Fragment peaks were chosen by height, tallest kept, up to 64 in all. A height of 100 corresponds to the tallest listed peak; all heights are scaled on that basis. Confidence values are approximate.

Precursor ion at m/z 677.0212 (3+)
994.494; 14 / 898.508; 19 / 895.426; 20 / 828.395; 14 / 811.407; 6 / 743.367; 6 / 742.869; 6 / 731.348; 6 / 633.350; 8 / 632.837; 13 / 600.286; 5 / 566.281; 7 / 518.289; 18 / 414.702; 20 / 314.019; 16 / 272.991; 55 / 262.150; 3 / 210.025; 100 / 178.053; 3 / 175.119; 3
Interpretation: ARGITINTAHVEYNSNIR - 60%
Measured neutral mass: 2028.042 Da
Matched peaks: 175.119 = y(1), 518.289 = b(10)(2+), 566.281 = y(9)(2+), 895.426 = y(7), 898.508 = b(9), 994.494 = y(8)

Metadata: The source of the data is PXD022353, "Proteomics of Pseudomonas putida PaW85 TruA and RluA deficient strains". The origin of the sample is Pseudomonas putida KT2440. Sample conditions: strain: PaW85 (KT2440 isogenic); material: whole cells; genotype: truA deletion; medium: M9 glucose + casamino acids; time: mid-log phase. Cleaved with trypsin. The mass spectrometer used for acquisition was LTQ Orbitrap XL.